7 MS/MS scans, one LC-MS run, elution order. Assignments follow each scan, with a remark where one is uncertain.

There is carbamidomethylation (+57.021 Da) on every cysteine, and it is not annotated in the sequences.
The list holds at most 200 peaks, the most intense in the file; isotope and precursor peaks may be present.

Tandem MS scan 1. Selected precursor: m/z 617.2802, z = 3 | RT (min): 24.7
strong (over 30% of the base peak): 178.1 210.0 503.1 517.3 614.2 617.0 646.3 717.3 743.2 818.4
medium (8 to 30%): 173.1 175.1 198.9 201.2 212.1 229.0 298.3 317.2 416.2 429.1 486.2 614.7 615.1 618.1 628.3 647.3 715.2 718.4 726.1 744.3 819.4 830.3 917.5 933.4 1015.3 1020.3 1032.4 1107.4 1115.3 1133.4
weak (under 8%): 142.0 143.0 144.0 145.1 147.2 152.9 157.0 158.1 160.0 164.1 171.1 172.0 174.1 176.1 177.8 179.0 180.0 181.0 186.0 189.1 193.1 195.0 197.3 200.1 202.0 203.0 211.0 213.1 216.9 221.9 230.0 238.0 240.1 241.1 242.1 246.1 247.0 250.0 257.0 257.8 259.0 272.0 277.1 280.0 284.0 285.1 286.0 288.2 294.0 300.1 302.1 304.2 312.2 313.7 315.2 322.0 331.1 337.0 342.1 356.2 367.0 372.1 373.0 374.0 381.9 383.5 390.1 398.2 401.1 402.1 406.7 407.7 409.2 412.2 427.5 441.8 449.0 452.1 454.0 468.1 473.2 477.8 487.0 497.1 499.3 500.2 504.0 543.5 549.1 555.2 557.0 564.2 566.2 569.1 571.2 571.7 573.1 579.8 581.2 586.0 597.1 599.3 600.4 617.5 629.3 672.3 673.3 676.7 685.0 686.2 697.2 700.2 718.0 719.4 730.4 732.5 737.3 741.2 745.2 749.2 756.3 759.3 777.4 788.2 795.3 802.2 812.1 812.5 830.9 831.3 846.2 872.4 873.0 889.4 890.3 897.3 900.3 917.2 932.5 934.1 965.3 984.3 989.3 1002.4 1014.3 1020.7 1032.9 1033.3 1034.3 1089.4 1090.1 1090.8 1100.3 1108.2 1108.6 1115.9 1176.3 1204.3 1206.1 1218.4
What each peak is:
* 175.1 = y1
* 246.1 = y2
* 317.2 = y3
* 416.2 = y4
* 517.3 = y5
* 646.3 = y6
* 717.3 = y7
* 818.4 = y8
* 933.4 = y9
* 1020.3 = y10
* 1107.4 = y11
* 429.1 = b4
* 486.2 = b5
* 614.2 = b6
* 743.2 = b7
* 830.3 = b8
* 1032.4 = b10
* 1133.4 = b11
* 628.3 = y6-H2O
* 726.1 = b7-NH3
* 1015.3 = b10-NH3
* 229.0 = y2-NH3 or a2
* 487.0 = b5 isotope
* 647.3 = y6 isotope
* 744.3 = b7 isotope
* 819.4 = y8 isotope
* 1108.2 = y11 isotope
Match: [Carbamyl]-GRGDGQESSDTAETVAAR - medium

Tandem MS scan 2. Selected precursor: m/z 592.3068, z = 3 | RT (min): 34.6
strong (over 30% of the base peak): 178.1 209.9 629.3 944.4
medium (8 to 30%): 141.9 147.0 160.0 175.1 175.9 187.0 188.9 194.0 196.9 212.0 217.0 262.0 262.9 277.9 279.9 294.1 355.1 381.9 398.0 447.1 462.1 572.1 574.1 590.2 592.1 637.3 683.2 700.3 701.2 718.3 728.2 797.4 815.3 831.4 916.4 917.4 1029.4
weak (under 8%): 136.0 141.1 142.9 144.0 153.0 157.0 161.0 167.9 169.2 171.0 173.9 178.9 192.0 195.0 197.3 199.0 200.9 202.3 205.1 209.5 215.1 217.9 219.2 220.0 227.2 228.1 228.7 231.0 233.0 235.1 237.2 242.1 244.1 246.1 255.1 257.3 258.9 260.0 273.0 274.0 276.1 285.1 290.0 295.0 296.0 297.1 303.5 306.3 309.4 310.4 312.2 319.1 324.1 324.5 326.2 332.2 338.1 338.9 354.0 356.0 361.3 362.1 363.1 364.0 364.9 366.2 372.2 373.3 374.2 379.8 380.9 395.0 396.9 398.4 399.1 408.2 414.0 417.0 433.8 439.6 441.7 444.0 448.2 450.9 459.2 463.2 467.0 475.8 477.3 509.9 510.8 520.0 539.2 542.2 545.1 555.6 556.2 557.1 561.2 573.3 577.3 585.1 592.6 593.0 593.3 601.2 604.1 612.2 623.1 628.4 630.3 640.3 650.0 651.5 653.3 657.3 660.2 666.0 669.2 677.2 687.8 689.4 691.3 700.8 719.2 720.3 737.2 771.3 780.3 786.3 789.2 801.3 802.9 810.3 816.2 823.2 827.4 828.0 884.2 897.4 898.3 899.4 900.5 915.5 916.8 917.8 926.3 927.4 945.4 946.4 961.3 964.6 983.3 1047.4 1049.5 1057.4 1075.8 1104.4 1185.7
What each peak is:
* 175.1 = y1
* 462.1 = y4
* 590.2 = y5
* 718.3 = y6
* 831.4 = y7
* 1047.4 = y9
* 574.1 = y10++
* 285.1 = b2
* 629.3 = b6
* 728.2 = b7
* 815.3 = b8
* 944.4 = b9
* 797.4 = b8-H2O
* 700.3 = y6-H2O or a7
* 463.2 = y4 isotope
* 630.3 = b6 isotope
* 719.2 = y6 isotope
* 816.2 = b8 isotope
* 945.4 = b9 isotope
Match: RQLSSGVSEIQQTADR - high
Modifications: none | Intensity explained: 19% | Bond coverage: 9 of 15

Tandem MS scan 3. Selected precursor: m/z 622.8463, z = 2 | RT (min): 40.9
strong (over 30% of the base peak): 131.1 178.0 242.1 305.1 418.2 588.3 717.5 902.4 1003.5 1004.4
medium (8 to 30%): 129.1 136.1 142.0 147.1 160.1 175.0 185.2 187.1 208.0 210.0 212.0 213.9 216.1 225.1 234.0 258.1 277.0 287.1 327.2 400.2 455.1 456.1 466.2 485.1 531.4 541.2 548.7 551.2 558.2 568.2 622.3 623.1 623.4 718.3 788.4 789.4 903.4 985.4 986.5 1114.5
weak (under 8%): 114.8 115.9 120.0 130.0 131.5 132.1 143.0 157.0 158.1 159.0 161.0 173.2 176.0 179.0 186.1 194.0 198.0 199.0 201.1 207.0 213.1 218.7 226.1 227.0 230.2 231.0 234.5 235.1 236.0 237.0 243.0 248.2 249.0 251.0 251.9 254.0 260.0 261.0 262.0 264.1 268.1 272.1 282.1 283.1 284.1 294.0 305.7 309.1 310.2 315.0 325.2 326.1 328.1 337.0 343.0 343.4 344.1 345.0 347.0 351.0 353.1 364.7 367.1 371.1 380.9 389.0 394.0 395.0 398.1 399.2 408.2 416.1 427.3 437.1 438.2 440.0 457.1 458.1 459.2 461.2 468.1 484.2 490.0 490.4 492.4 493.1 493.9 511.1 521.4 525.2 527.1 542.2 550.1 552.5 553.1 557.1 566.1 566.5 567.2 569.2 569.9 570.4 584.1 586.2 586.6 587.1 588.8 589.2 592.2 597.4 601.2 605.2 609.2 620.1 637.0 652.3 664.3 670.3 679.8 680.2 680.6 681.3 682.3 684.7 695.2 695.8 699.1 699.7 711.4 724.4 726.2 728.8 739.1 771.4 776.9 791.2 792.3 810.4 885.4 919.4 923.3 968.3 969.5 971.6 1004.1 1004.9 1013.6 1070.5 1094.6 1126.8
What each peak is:
* 147.1 = y1
* 248.2 = y2
* 305.1 = y3
* 418.2 = y4
* 531.4 = y5
* 588.3 = y6
* 717.5 = y7
* 788.4 = y8
* 902.4 = y9
* 1003.5 = y10
* 242.1 = b2
* 129.1 = y1-H2O
* 287.1 = y3-H2O
* 400.2 = y4-H2O
* 985.4 = y10-H2O
* 225.1 = b2-NH3
* 810.4 = b8-NH3
* 718.3 = y7 isotope
* 789.4 = y8 isotope
* 903.4 = y9 isotope
Match: LQTNAEGLIGTK - high
Modifications: none | Intensity explained: 31% | Bond coverage: 10 of 11

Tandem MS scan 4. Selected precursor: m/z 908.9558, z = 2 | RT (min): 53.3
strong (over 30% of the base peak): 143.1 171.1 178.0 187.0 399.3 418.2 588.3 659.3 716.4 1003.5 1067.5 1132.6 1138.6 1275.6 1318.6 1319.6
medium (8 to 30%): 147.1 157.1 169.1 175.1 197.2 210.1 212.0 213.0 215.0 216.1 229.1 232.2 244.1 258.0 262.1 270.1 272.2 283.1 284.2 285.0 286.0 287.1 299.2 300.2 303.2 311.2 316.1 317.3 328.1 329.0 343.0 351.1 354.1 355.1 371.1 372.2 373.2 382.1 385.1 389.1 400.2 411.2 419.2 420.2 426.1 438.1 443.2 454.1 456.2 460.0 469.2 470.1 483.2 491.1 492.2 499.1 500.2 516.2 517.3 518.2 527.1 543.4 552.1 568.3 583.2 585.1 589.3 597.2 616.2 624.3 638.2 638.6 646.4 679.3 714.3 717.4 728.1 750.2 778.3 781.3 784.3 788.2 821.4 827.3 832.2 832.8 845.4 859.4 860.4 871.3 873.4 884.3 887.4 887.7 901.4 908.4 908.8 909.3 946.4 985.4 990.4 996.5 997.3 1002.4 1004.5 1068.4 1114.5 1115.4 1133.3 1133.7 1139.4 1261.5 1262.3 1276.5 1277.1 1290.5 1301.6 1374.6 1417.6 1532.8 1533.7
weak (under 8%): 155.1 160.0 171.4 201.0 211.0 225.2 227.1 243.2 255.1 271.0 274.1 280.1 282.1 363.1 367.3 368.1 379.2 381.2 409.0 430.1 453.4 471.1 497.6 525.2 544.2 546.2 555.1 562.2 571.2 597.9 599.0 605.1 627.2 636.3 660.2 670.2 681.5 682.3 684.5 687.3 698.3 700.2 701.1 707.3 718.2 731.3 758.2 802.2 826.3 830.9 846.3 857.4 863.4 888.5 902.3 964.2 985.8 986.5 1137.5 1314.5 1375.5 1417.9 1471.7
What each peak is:
* 175.1 = y1
* 232.2 = y2
* 303.2 = y3
* 546.2 = y5
* 659.3 = y6
* 859.4 = y8
* 996.5 = y9
* 1067.5 = y10
* 1138.6 = y11
* 1275.6 = y12
* 1374.6 = y13
* 830.9 = y16++
* 157.1 = b1
* 244.1 = b2
* 372.2 = b3
* 443.2 = b4
* 679.3 = b6
* 821.4 = b8
* 354.1 = b3-H2O
* 660.2 = y6 isotope
* 860.4 = y8 isotope
* 997.3 = y9 isotope
* 1068.4 = y10 isotope
* 1139.4 = y11 isotope
* 1276.5 = y12 isotope
* 1375.5 = y13 isotope
Match: [Carbamyl]-ISQAVHAAHAEINEAGR - medium

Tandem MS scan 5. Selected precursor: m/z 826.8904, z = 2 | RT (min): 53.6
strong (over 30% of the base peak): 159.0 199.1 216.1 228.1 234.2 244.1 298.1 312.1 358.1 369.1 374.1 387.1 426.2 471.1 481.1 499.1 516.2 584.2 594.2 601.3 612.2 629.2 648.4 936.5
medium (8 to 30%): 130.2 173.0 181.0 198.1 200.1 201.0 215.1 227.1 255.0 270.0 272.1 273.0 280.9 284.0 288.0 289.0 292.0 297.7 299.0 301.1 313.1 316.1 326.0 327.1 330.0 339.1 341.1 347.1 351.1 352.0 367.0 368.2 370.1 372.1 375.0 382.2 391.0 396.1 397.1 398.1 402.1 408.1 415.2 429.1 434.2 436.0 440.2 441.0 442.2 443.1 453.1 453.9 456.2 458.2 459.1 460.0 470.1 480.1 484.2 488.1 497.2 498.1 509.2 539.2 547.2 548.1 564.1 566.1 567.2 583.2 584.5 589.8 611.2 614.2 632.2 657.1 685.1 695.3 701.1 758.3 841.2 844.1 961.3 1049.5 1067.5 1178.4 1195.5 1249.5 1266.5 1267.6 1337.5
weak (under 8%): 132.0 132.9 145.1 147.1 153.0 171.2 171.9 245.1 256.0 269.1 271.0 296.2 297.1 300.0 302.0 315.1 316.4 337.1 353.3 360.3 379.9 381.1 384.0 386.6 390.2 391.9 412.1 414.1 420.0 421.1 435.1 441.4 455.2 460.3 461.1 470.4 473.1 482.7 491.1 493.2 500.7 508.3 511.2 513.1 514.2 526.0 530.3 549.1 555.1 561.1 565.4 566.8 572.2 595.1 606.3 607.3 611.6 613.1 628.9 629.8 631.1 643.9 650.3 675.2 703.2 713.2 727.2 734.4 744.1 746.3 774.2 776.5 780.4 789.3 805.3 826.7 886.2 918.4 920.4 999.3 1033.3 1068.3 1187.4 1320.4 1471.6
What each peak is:
* 147.1 = y1
* 234.2 = y2
* 347.1 = y3
* 434.2 = y4
* 547.2 = y5
* 648.4 = y6
* 776.5 = y7
* 936.5 = y8
* 1067.5 = y9
* 1195.5 = y10
* 1266.5 = y11
* 1337.5 = y12
* 215.1 = b2
* 316.1 = b3
* 387.1 = b4
* 458.2 = b5
* 216.1 = y2-H2O
* 530.3 = y5-NH3
* 1049.5 = y9-H2O
* 198.1 = b2-NH3
* 298.1 = b3-H2O
* 369.1 = b4-H2O
* 440.2 = b5-H2O
* 435.1 = y4 isotope
* 1068.3 = y9 isotope
* 1267.6 = y11 isotope
Match: [Carbamyl]-GNTAAQMCQTLSLSK - fairly high
Modifications: carbamylation on the N-terminus | Intensity explained: 23% | Bond coverage: 13 of 14

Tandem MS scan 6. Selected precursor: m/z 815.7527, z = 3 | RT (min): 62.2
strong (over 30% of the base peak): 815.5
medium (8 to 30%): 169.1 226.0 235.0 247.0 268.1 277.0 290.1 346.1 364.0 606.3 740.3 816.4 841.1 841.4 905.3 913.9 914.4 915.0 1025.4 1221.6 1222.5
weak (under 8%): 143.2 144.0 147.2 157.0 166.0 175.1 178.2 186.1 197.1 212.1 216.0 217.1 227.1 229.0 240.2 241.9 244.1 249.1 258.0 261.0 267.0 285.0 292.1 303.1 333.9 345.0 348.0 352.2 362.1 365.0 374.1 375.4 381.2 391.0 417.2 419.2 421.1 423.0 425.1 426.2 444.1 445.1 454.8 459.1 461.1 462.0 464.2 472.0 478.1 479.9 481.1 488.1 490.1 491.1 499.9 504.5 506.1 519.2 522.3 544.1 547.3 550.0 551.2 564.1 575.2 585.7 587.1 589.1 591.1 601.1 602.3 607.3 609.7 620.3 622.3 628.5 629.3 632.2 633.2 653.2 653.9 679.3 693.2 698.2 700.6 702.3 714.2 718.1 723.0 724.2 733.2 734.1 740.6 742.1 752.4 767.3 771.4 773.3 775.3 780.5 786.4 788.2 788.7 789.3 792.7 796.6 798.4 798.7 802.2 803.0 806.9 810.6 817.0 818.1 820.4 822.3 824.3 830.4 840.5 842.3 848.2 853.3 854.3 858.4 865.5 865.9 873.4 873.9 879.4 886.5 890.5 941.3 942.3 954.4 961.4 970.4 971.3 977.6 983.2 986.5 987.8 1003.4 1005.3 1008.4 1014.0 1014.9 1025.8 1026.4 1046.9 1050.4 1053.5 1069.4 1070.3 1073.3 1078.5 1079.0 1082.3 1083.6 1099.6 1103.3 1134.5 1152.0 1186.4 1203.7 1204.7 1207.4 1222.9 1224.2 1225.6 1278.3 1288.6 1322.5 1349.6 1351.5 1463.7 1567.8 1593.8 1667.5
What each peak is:
* 261.0 = y2
* 362.1 = y3
* 653.2 = y5
* 740.3 = y6
* 841.4 = y7
* 954.4 = y8
* 1025.4 = y9
* 1221.6 = y11
* 1349.6 = y12
* 1463.7 = y13
* 865.5 = y15++
* 913.9 = y16++
* 1014.0 = y18++
* 290.1 = b2
* 419.2 = b3
* 506.1 = b4
* 853.3 = b7
* 803.0 = b14++
* 244.1 = y2-NH3
* 824.3 = y7-NH3
* 1008.4 = y9-NH3
* 488.1 = b4-H2O
* 905.3 = y16-NH3++ or y16-H2O++
* 842.3 = y7 isotope
* 1222.5 = y11 isotope
Match: [Carbamyl]-VFESLPHENKPVALTSYQTNK - fairly high
Modifications: carbamylation on the N-terminus | Intensity explained: 17% | Bond coverage: 16 of 20

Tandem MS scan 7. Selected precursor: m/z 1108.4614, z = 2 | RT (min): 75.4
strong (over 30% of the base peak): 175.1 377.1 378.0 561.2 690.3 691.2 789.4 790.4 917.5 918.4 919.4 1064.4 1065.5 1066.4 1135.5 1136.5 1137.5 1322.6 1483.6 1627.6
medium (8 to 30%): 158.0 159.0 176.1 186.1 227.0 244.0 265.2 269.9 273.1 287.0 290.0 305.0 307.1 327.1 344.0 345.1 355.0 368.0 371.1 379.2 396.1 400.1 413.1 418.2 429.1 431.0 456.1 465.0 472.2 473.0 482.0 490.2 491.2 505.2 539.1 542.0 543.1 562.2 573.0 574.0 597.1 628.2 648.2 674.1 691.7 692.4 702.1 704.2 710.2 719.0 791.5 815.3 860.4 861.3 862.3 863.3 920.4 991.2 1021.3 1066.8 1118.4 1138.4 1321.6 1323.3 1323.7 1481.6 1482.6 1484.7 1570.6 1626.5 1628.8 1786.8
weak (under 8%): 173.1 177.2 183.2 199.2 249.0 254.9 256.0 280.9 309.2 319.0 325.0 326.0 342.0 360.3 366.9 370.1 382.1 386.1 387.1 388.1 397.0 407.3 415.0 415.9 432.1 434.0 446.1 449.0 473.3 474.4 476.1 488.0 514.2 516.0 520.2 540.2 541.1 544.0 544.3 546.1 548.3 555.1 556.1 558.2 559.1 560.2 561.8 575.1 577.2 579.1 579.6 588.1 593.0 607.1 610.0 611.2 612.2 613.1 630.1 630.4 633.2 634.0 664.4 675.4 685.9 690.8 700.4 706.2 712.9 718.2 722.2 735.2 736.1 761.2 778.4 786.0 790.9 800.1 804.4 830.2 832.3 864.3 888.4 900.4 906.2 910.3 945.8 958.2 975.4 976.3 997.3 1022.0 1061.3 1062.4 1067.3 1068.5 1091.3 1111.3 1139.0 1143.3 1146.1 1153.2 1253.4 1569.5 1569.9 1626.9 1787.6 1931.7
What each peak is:
* 175.1 = y1
* 290.0 = y2
* 377.1 = y3
* 490.2 = y4
* 561.2 = y5
* 690.3 = y6
* 789.4 = y7
* 860.4 = y8
* 917.5 = y9
* 1064.4 = y10
* 1135.5 = y11
* 1321.6 = y12
* 1481.6 = y13
* 287.0 = b2
* 344.0 = b3
* 431.0 = b4
* 648.2 = b6
* 735.2 = b7
* 158.0 = y1-NH3
* 472.2 = y4-H2O
* 900.4 = y9-NH3
* 269.9 = b2-NH3
* 327.1 = b3-NH3
* 413.1 = b4-H2O
* 630.1 = b6-H2O
* 718.2 = b7-NH3
* 790.4 = y7 isotope
Match: [Carbamyl]-DQGSCGSCWAFGAVEAISDR - medium

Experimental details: Protease for the digest: trypsin. The spectra were recorded with HCD fragmentation. Low-resolution MS/MS; allow 0.5 m/z on fragment masses.